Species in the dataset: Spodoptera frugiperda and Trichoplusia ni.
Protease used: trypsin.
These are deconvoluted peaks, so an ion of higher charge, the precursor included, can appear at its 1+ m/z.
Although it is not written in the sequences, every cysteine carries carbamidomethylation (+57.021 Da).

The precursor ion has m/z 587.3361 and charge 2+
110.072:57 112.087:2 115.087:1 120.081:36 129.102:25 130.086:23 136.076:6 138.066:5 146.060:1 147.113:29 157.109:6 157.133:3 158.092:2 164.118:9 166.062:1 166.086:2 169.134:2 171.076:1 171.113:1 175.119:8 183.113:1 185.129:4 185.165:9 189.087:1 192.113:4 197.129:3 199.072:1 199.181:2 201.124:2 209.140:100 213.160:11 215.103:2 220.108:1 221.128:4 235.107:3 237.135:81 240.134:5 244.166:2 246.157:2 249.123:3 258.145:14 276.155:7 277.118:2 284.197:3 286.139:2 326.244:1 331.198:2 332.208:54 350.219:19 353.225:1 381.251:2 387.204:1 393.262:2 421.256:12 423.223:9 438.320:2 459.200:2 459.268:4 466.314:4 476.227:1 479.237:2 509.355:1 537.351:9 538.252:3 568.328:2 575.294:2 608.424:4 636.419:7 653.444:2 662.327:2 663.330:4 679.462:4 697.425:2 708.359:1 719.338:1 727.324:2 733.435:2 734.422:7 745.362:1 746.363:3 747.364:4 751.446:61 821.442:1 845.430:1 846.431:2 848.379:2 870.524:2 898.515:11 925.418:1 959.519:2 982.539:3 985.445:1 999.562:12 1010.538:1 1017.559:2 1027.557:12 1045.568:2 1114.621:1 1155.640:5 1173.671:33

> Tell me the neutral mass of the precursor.
1172.658 Da; that is (m/z − 1.00728) times 2.

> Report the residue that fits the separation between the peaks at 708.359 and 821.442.
Taking the difference yields 113.083, in agreement with leucine or isoleucine (L/I), residue mass 113.084.

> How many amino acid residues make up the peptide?
Residue count: 10.

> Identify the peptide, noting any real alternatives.
RPVIAVDFEK
P(correct): 0.99

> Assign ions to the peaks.
147.113,y1
276.155,y2
423.223,y3
538.252,y4
708.359,y6
821.442,y7
1017.559,y9
353.225,b3
466.314,b4
537.351,b5
636.419,b6
751.446,b7
898.515,b8
1027.557,b9
129.102,y1-H2O
130.086,y1-NH3
258.145,y2-H2O
237.135,b2-NH3
733.435,b7-H2O
734.422,b7-NH3
1010.538,b9-NH3
438.320,a4
509.355,a5
608.424,a6
870.524,a8
999.562,a9
1173.671,p
157.133,int. IA-CO
169.134,int. PV-CO
171.113,int. AV
185.129,int. IA
185.165,int. VI-CO
197.129,int. PV
213.160,int. VI
215.103,int. VD
249.123,int. FE-CO
277.118,int. FE
284.197,int. VIA
286.139,int. AVD
381.251,int. PVIA
112.087,immonium R-NH3
120.081,immonium F

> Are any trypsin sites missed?
None were missed.

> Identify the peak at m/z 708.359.
m/z 708.359 is assigned as y6, that is, the last 6 residues (AVDFEK), charge 1+.